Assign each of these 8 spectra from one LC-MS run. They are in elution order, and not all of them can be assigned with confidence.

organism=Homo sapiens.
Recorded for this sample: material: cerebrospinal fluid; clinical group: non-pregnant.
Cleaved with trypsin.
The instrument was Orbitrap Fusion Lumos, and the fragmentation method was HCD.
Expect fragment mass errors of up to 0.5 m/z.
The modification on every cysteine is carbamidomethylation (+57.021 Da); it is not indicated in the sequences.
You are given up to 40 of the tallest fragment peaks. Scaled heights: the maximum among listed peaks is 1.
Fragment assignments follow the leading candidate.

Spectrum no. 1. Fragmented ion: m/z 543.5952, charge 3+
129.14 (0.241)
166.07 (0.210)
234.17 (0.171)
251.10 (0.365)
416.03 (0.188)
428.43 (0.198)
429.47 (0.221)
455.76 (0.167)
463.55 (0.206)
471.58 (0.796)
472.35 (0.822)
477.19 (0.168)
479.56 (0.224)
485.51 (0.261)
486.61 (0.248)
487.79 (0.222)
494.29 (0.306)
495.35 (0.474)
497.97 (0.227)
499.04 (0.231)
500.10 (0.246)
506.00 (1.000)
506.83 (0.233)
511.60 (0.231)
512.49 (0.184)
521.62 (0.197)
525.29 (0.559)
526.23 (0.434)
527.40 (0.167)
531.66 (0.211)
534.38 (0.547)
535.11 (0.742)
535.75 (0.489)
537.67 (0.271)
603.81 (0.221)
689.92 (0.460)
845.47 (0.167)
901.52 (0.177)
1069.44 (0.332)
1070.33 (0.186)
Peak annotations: 251.10 -> b2; 479.56 -> b10++; 506.00 -> y14+++; 535.11 -> y4; 537.67 -> p-H2O+++; 689.92 -> y13++; 901.52 -> y8; 1069.44 -> y10; 1070.33 -> y10 iso1
Ranking:
- LHATHPAGTAHQ(deam)ACR (85%)
- other (15%)

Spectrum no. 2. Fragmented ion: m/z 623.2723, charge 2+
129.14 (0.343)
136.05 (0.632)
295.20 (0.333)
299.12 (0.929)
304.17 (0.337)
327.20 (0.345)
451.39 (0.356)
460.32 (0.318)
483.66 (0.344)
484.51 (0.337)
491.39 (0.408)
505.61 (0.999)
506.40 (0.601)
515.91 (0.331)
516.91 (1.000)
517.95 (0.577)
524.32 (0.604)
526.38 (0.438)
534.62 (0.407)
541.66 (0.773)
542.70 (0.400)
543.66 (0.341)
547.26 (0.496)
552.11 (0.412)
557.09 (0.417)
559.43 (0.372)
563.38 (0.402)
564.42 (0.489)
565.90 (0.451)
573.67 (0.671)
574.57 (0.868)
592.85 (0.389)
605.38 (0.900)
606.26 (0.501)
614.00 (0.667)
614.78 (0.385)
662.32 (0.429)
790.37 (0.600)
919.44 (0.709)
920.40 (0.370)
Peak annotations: 299.12 -> a2; 304.17 -> y2; 327.20 -> b2; 460.32 -> y7++; 547.26 -> y4; 614.00 -> p-H2O++; 662.32 -> y5; 790.37 -> y6; 919.44 -> y7; 920.40 -> y7 iso1
Ranking:
- YYEKDQ(deam)NER (60%)
- YYEKDQN(deam)ER (40%)
Localization is not certain.

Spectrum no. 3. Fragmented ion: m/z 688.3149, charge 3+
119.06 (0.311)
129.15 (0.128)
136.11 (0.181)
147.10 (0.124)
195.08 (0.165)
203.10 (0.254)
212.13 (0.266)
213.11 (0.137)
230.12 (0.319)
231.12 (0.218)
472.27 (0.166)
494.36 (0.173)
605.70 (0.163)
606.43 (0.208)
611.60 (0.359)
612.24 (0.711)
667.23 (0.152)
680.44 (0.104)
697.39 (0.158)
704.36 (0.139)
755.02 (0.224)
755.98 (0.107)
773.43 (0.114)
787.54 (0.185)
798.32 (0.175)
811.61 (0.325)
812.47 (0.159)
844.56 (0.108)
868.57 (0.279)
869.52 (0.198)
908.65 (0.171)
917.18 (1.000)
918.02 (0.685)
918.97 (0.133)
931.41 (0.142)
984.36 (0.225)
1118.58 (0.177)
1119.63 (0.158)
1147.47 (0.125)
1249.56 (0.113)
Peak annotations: 129.15 -> y1-H2O; 147.10 -> y1; 212.13 -> b2-H2O; 230.12 -> b2; 494.36 -> y4; 612.24 -> y15+++; 697.39 -> y11++; 755.02 -> y12++; 811.61 -> y13++; 908.65 -> y15-H2O++; 917.18 -> y15++; 1118.58 -> y9; 1119.63 -> y9 iso1
Ranking:
- TQPN(deam)LDN(deam)CPFHDQPHLK (45%)
- TQPN(deam)LDNCPFHDQ(deam)PHLK (30%)
- TQ(deam)PNLDN(deam)CPFHDQPHLK (10%)
- TQPNLDN(deam)CPFHDQ(deam)PHLK (5%)
Localization is not certain.

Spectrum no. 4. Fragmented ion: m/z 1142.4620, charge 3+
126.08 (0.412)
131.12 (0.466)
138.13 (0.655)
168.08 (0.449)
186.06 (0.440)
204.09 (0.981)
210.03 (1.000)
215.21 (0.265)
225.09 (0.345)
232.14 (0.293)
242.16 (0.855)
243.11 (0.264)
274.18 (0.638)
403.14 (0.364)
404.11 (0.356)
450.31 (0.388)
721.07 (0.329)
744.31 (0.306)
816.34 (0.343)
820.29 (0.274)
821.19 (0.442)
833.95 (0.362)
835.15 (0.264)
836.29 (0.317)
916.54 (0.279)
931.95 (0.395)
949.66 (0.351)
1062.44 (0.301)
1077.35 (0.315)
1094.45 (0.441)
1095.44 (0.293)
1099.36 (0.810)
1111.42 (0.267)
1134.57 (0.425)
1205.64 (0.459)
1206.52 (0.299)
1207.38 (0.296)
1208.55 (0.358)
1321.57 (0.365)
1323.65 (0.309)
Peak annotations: none made
Ranking: none found

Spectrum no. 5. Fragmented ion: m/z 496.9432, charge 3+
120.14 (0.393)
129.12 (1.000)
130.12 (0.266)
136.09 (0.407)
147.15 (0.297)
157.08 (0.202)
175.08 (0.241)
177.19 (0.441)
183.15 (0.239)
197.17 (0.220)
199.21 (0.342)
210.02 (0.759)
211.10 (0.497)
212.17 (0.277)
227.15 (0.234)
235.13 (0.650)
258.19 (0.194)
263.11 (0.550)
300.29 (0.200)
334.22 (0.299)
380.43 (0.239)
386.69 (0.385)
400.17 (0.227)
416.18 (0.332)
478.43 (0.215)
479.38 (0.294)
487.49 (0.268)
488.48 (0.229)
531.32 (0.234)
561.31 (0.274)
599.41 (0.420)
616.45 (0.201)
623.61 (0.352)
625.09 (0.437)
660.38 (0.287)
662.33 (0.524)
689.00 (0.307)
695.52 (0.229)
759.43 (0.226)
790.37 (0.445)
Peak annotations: 120.14 -> imm(F); 129.12 -> a2; 157.08 -> b2; 175.08 -> y1; 380.43 -> y7++; 400.17 -> y3-NH3; 416.18 -> y11+++; 561.31 -> y5; 623.61 -> y11++; 660.38 -> y6; 695.52 -> y13++; 759.43 -> y7
Ranking:
- VGSPFELVVSGNKR (90%)

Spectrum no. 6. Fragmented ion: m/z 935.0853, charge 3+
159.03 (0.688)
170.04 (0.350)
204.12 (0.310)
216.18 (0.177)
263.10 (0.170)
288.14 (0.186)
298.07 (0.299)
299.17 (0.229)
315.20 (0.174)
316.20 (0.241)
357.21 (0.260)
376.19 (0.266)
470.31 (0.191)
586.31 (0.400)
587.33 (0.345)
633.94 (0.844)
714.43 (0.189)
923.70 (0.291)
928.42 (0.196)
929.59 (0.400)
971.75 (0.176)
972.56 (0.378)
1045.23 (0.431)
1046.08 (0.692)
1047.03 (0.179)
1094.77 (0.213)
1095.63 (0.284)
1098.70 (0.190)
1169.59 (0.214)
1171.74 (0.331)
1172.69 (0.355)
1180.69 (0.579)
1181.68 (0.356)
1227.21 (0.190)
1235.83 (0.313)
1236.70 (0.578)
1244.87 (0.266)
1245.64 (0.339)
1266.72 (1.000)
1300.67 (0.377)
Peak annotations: 159.03 -> imm(W); 288.14 -> a2; 298.07 -> b2-H2O; 316.20 -> b2; 376.19 -> y3; 714.43 -> b6; 928.42 -> y7 or y15++; 971.75 -> y16++; 1045.23 -> y17++; 1094.77 -> y18++ or y9-H2O; 1180.69 -> y20++; 1244.87 -> y21++
Ranking:
- WQ(deam)QGNVFSCSVMHEALHN(deam)HYTQK (25%)
- WQQ(deam)GNVFSCSVMHEALHN(deam)HYTQK (25%)
- WQQGN(deam)VFSCSVMHEALHN(deam)HYTQK (10%)
- WQ(deam)QGNVFSCSVMHEALHNHYTQ(deam)K (5%)
- other (35%)
Localization is not certain.

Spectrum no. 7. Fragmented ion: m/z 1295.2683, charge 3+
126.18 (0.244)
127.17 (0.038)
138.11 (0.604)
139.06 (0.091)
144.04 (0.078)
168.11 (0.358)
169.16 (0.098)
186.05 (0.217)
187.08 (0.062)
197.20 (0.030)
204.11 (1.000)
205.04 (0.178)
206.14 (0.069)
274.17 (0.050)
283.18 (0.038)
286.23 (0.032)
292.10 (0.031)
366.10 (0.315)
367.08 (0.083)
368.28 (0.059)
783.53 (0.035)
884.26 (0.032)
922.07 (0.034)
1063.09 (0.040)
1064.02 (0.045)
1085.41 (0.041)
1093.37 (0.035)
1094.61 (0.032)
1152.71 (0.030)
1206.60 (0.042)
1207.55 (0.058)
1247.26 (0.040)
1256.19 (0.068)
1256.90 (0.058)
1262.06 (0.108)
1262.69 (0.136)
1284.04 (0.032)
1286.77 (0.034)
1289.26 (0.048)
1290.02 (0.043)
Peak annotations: 197.20 -> b2; 1093.37 -> y10; 1289.26 -> p-H2O+++
Ranking:
- VPGQGSSEDDLQEEEQIEQAIKEHLNQGSSQETDK as its M+1 isotope (55%)
- other (45%)

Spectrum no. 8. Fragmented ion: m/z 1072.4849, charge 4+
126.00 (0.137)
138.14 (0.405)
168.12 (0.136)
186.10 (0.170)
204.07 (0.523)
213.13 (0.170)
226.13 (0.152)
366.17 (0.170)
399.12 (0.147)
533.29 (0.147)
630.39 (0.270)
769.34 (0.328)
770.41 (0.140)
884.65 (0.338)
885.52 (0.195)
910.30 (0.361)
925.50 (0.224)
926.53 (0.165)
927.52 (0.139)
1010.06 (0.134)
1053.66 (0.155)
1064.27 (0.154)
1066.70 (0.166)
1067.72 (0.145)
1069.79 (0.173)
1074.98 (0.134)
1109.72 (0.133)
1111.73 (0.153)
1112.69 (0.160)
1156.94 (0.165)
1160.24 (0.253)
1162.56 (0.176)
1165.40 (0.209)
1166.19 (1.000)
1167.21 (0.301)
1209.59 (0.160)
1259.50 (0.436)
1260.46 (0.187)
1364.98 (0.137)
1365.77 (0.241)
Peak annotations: 533.29 -> y4; 630.39 -> b13++; 769.34 -> y6; 770.41 -> y6 iso1; 910.30 -> y23+++; 925.50 -> y8; 926.53 -> y8 iso1; 1010.06 -> y17++ or y26+++; 1053.66 -> y18++; 1111.73 -> y9; 1156.94 -> y20-H2O++; 1160.24 -> b12; 1166.19 -> y20++; 1259.50 -> b13 or y21++; 1364.98 -> y23++
Ranking:
- AMCGGELSEPAGVVLSPDWPQSYSPGQ(deam)DCVWGVHVQEEK (45%)
- AMCGGELSEPAGVVLSPDWPQ(deam)SYSPGQDCVWGVHVQEEK (15%)
- AMCGGELSEPAGVVLSPDWPQSYSPGQDCVWGVHVQEEK as its M+1 isotope (10%)
- AMCGGELSEPAGVVLSPDWPQSYSPGQDCVWGVHVQ(deam)EEK (5%)
- other (25%)